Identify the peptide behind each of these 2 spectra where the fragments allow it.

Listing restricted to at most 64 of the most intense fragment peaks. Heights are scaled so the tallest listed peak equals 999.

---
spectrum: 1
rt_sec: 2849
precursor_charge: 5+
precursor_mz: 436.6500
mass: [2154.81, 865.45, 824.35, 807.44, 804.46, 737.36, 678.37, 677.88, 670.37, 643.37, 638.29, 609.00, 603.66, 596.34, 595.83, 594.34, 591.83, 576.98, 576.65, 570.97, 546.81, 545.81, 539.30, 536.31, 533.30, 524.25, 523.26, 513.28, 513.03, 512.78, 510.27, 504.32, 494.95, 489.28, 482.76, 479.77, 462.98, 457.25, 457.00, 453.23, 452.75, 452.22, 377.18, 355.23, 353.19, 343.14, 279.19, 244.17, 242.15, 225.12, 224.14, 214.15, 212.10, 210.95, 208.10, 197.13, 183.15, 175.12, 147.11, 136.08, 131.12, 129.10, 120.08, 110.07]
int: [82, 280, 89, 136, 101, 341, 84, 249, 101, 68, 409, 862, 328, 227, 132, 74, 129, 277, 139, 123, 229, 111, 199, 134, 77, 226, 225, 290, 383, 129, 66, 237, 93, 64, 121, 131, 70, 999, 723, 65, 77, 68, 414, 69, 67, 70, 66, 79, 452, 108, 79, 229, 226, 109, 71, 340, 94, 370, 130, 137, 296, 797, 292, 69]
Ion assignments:
175.12: y1+ +R
377.18: y3+ +SD
524.25: y4+ +F
638.29: y5+ +N
737.36: y6+ +V
865.45: y7+ +K
482.76: y8++ +V
546.81: y9++ +K
596.34: y10++ +V
677.88: y11++ +Y
494.95: y12+++ +K
807.44: y13++ +M
576.65: y14+++ +N
609.00: y15+++ +P
242.15: b2+ +LQ
355.23: b3+ +L
224.14: b2-H2O+
225.12: b2-NH3+
214.15: a2+
212.10: internal PN
343.14: internal PNM
120.08: imm. F
136.08: imm. Y
576.98: y14+++ M+1
Interpretation: LQLPNMKYVKVKVNFSDR (prob. 0.90)
Modifications: none | Formula: C99H163N27O26S | Precursor neutral mass: 2178.214 Da | Residues the ladder does not order: L1-Q2, S16-D17

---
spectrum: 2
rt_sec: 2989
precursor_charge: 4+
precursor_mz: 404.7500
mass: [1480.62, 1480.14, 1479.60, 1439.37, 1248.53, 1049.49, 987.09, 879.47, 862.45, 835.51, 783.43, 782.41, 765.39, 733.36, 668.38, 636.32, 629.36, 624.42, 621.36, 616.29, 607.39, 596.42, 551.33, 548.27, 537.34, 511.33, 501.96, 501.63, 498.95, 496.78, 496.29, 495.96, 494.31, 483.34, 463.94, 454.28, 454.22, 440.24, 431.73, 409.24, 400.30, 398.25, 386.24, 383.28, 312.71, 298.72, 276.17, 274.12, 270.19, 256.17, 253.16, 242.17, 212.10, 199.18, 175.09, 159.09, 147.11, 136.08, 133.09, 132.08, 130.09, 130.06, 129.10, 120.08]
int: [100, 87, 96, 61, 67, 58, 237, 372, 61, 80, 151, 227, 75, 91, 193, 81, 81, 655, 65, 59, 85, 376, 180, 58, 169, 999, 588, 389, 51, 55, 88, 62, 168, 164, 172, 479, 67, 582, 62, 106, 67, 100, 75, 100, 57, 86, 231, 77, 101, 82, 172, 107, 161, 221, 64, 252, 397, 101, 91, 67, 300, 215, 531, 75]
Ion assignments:
147.11: y1+ +K
409.24: y3+ +YV
537.34: y4+ +K
668.38: y5+ +M
782.41: y6+ +N
879.47: y7+ +P
440.24: y7++
496.78: y8++ +L
463.94: y11+++ +RLQ
501.63: y12+++ +L
383.28: b3+ +LLR
624.42: b5+ +LQ
312.71: b5++
129.10: y1-H2O+
130.09: y1-NH3+
765.39: y6-NH3+
862.45: y7-NH3+
431.73: y7-NH3++
607.39: b5-NH3+
199.18: a2+
596.42: a5+
398.25: internal RLQ
511.33: internal LRLQ
733.36: internal PNMKYV
136.08: imm. Y
Interpretation: LLRLQLPNMKYVK (prob. 0.75); or LLRQLLPNMKYVK (prob. 0.15)
Two adjacent residues could be the other way round.
Precursor neutral mass: 1614.971 Da

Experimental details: Material from Homo sapiens was analysed. Protease: trypsin. Method used for fragmentation: HCD.